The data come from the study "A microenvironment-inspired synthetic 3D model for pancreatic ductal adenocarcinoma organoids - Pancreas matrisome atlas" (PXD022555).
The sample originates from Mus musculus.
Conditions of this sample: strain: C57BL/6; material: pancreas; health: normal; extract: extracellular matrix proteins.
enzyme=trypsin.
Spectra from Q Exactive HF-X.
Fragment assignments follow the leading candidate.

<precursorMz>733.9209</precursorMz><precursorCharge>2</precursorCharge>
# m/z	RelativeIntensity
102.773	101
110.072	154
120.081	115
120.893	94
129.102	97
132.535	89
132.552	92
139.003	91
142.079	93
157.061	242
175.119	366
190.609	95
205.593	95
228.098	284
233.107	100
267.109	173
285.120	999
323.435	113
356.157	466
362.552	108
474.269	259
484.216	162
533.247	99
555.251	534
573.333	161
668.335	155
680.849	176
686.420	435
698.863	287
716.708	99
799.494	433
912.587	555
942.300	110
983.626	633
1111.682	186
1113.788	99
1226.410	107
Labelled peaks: 285.120 = b3+, 983.626 = y9+, 912.587 = y8+, 555.251 = b6+, 356.157 = b4+, 686.420 = y6+, 175.119 = y1+, 228.098 = b2+, 474.269 = y4+, 157.061 = b1+, 1111.682 = y10+, 267.109 = b3-H2O+, 484.216 = b5+, 573.333 = y5+, 668.335 = b7+
Peptide candidates:
1) (fo)-QAGAQALILVGLER (0.90)
Modified residues: formylation on the N-terminus; Theoretical neutral mass: 1465.8253 Da; Matched intensity: 66%; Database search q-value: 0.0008; Protein: Collagen alpha-3(VI) chain (Col6a3, E9PWQ3); Location: 1968-1981; Order not shown by the fragments: G11-E13